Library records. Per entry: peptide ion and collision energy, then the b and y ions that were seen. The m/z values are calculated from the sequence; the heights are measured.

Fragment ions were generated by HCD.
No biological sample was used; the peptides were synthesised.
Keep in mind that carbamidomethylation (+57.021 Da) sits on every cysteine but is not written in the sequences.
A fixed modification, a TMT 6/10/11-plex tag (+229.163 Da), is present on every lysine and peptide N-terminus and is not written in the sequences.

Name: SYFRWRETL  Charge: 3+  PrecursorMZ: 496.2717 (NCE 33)
-----
mz[132.102]=47.36 y1
mz[233.150]=25.00 y2
mz[317.202]=21.06 b1
mz[392.221]=67.09 b4++
mz[430.741]=3.95 y6++
mz[480.266]=100.00 b2
mz[485.261]=14.48 b5++
mz[504.275]=6.58 y7++
mz[518.293]=19.74 y4
mz[563.311]=7.89 b6++
mz[585.806]=7.89 y8++
mz[627.334]=28.96 b3
mz[704.373]=56.59 y5
-----

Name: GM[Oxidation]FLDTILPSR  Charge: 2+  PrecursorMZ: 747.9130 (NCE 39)
-----
mz[175.119]=42.99 y1
mz[262.151]=2.00 y2
mz[287.192]=17.00 b1
mz[359.204]=35.01 y3
mz[434.227]=6.00 b2
mz[472.288]=14.00 y4
mz[581.295]=5.00 b3
mz[585.372]=10.00 y5
mz[686.420]=100.00 y6
mz[801.446]=13.00 y7
mz[809.406]=14.00 b5
mz[910.454]=12.00 b6
mz[914.531]=9.00 y8
mz[1061.599]=14.00 y9
mz[1136.622]=3.00 b8
-----

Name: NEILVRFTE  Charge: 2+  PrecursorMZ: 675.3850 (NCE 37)
-----
mz[148.060]=8.00 y1
mz[249.108]=15.00 y2
mz[344.213]=18.01 b1
mz[396.177]=3.00 y3
mz[473.256]=52.98 b2
mz[477.800]=42.99 b6++
mz[551.335]=7.00 b7++
mz[552.278]=10.00 y4
mz[586.340]=72.02 b3
mz[601.858]=13.00 b8++
mz[651.346]=9.00 y5
mz[699.424]=100.00 b4
mz[764.430]=18.99 y6
mz[798.492]=34.01 b5
mz[877.514]=33.01 y7
mz[1006.557]=18.99 y8
-----

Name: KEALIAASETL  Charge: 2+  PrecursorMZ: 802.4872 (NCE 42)
-----
mz[132.102]=11.27 y1
mz[233.150]=21.13 y2
mz[507.342]=100.00 b5++
mz[542.860]=91.54 b6++
mz[578.379]=33.80 b7++
mz[587.428]=7.04 b1
mz[621.895]=9.86 b8++
mz[686.416]=2.82 b9++
mz[716.471]=11.27 b2
mz[787.508]=18.31 b3
mz[900.592]=21.13 b4
mz[1013.676]=9.86 b5
mz[1084.713]=7.04 b6
mz[1155.750]=2.82 b7
-----

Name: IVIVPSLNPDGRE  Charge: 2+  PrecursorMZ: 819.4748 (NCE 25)
-----
mz[343.254]=58.01 b1
mz[361.183]=100.00 y3
mz[442.323]=30.00 b2
mz[555.407]=34.01 b3
mz[573.263]=7.00 y5
mz[654.475]=91.02 b4
mz[745.948]=20.00 b12++
mz[951.644]=8.00 b7
mz[984.474]=56.98 y9
mz[1065.687]=8.00 b8
mz[1083.543]=20.00 y10
mz[1196.627]=11.00 y11
mz[1277.767]=28.00 b10
mz[1295.695]=16.00 y12
-----